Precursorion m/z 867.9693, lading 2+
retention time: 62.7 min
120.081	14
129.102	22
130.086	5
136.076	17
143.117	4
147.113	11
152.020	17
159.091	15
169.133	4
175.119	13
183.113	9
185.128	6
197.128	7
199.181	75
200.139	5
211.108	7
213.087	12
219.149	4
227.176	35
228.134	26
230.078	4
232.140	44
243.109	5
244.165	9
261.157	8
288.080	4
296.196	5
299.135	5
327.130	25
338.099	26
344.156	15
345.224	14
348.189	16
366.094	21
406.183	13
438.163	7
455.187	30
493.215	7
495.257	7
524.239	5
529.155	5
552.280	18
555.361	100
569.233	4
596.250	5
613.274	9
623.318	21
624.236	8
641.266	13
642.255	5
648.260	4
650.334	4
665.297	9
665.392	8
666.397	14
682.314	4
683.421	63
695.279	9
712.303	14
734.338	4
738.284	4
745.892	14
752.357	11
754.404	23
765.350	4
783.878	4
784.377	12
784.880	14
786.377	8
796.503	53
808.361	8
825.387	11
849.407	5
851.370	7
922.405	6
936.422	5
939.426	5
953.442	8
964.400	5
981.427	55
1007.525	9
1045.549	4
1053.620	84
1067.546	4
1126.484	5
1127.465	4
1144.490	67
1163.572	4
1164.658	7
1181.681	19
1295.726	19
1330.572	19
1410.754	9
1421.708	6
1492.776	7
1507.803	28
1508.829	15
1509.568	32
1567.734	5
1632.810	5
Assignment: INPDNQWAIQPLIGR, 0.99
Molecular formula: C78H123N23O22
Precursor error: +1.6 ppm
Matched intensity: 44%
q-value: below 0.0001
Observed mass: 1733.924 Da
Annotated peaks: 175.119 -> y1, 232.140 -> y2, 345.224 -> y3, 555.361 -> y5, 683.421 -> y6, 796.503 -> y7, 1053.620 -> y9, 1181.681 -> y10, 1295.726 -> y11, 1410.754 -> y12, 1507.803 -> y13, 754.404 -> y13^2+, 228.134 -> b2, 682.314 -> b6, 939.426 -> b8, 666.397 -> y6-NH3, 1164.658 -> y10-NH3, 745.892 -> y13-NH3^2+, 211.108 -> b2-NH3, 851.370 -> b7-NH3, 922.405 -> b8-NH3, 200.139 -> a2, 327.130 -> internal-NPD, 455.187 -> internal-PDNQ, 641.266 -> internal-PDNQW, 712.303 -> internal-PDNQWA, 159.091 -> imm(W)

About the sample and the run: Source species: Maribacter sp. MAR_2009_72. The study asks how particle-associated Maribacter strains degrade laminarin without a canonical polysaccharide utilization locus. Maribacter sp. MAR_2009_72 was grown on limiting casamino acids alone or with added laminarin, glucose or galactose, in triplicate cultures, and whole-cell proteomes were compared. Experimental condition: strain: MAR_2009_72 (DSM 29384); material: cells; medium: HaHa_100V with 0.3 g/L casamino acids; treatment: galactose; dose: 2 g/L; time: harvest at OD600 0.25. Enzymatic digestion was performed using trypsin. Spectra were recorded on Q Exactive HF using HCD fragmentation.